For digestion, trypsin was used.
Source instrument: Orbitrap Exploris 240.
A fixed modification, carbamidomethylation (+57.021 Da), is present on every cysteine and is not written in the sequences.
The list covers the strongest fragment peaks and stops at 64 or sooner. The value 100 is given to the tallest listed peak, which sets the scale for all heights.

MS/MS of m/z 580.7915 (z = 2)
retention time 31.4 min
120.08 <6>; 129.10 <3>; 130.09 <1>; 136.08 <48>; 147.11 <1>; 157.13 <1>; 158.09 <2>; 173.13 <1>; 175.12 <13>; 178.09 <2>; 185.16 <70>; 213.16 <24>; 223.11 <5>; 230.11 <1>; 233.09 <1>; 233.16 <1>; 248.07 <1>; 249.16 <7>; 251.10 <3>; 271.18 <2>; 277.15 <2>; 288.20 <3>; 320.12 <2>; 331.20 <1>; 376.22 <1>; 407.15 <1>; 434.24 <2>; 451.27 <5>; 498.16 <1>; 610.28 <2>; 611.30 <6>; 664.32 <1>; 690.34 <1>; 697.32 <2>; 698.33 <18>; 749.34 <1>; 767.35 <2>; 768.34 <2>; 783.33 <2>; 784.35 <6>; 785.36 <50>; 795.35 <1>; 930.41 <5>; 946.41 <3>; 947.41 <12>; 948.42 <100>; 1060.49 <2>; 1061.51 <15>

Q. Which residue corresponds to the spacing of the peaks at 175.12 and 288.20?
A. The peaks are 113.08 apart, matching leucine or isoleucine (L/I) with residue mass 113.08.

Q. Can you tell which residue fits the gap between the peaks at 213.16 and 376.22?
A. Observed difference: 163.06. Matching residue: tyrosine (Y). Residue mass: 163.06.

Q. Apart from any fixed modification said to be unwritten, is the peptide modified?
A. Negative.

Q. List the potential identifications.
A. VLYSSCYLR, 99%

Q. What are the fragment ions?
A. 136.08 imm(Y), 158.09 y1-NH3, 175.12 y1, 185.16 a2, 213.16 b2, 223.11 int YS-CO, 233.09 int YS-H2O, 248.07 int SC, 249.16 int LY-CO, 251.10 int YS, 271.18 y2-NH3, 277.15 int LY, 288.20 y2, 376.22 b3, 434.24 y3-NH3, 451.27 y3, 498.16 int YSSC, 611.30 y4, 698.33 y5, 767.35 y6-H2O, 785.36 y6, 930.41 y7-H2O, 948.42 y7, 1061.51 y8

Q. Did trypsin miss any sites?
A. The peptide contains none.